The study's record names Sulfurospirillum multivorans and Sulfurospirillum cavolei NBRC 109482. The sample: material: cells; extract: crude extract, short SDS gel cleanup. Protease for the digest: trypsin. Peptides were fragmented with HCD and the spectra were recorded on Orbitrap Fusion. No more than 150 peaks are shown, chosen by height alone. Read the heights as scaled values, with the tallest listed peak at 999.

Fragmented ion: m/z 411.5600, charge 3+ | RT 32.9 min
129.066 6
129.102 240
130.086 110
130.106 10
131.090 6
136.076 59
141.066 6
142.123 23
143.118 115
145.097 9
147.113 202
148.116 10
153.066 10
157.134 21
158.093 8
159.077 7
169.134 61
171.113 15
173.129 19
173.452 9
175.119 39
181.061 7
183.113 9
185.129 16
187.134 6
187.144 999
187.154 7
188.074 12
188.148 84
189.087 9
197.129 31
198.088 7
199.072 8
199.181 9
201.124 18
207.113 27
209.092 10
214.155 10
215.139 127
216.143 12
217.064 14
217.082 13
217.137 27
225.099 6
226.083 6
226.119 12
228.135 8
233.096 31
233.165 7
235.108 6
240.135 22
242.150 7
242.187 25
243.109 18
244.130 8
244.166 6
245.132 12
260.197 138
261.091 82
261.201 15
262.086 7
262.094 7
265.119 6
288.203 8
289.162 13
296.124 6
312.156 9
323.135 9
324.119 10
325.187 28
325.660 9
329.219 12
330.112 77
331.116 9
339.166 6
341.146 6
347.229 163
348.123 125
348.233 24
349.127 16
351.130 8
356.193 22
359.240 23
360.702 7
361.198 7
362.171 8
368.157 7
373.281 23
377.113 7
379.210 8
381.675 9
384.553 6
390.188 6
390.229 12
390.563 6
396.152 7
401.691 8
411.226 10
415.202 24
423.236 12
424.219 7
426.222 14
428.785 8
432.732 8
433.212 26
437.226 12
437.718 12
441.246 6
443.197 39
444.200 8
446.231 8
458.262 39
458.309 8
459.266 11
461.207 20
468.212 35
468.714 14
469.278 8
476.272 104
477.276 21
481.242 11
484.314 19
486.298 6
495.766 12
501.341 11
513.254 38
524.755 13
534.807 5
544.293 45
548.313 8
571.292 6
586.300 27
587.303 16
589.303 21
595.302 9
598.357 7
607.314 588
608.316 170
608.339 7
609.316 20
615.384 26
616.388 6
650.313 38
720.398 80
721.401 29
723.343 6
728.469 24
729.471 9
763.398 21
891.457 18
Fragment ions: y1+ (147.113); y2+ (260.197); y3+ (373.281); y3++ (187.144); y4+ (501.341); y5+ (615.384); y6+ (728.469); y7++ (428.785); y8++ (486.298); b2+ (262.086); b3+ (377.113); y1-H2O+ (129.102); y1-NH3+ (130.086); y2-H2O+ (242.187); y4-NH3+ (484.314); y5-NH3+ (598.357); y9-NH3++ (534.807); b2-CH4SO+ (198.088); p-CH4SO+++ (390.229); int(LNQ) (356.193); int(LNQI) (469.278); y1-H2O+ iso1 (130.106); y1-NH3+ iso1 (131.090); y1+ iso1 (148.116); y2+ iso1 (261.201); p-CH4SO+++ iso1 (390.563); y5+ iso1 (616.388); y6+ iso1 (729.471)
Proposed sequence: M[+15.9949]NDKLNQILK
Match probability: 99%
Alternative assignments: nothing close
Formula: C52H93N15O17S
Calculated mass: 1231.6595 Da
Share of listed intensity explained: 37%
Bond coverage: 8 of 9
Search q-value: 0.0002
Source protein: Chemotaxis protein CheW (cheW1, A0AA86AJH4)
Location: 1-10
Organism: Sulfurospirillum multivorans
Neutral mass: 1231.658 Da
Residues whose order the peaks leave open: M1-N2